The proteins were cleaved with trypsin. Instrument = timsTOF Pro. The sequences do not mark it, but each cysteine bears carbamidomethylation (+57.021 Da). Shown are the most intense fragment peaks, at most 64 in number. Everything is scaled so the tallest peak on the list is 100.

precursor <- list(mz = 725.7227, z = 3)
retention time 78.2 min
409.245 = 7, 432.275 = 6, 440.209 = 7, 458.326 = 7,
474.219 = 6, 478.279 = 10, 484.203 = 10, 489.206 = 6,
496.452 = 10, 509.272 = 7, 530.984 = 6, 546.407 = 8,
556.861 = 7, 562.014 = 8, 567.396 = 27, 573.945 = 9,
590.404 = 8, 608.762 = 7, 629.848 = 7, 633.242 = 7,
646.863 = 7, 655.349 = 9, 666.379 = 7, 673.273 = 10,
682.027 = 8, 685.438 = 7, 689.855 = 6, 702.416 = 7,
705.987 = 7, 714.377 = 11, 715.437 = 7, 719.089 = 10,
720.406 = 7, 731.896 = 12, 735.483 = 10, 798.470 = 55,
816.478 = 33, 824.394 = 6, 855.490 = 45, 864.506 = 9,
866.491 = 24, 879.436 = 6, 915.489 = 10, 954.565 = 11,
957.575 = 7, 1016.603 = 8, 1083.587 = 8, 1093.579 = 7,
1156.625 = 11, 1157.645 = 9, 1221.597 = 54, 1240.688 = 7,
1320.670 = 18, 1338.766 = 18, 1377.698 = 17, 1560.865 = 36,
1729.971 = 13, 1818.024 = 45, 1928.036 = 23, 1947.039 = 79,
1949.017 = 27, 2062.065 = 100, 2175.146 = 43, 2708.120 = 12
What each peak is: 2062.07 is y21+; 1947.04 is y20+; 798.47 is y8+; 1221.60 is b12+; 1818.02 is y19+; 855.49 is y9+; 2175.15 is precursor+; 1560.87 is y16+; 1320.67 is b13+; 1377.70 is b14+; 954.57 is y10+; 714.38 is b7+; 484.20 is b5-H2O+; 1083.59 is y11+
Top candidate: LDESGIVHIGAEVGPGDILVGK (strong)
Modified residues: none; Chemical formula: C96H159N25O32; Mass error: -5.5 ppm; Intensity explained: 51%; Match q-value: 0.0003; Observed mass: 2174.146 Da; Residues whose order the peaks leave open: S4-I6, H8-A11, P15-K22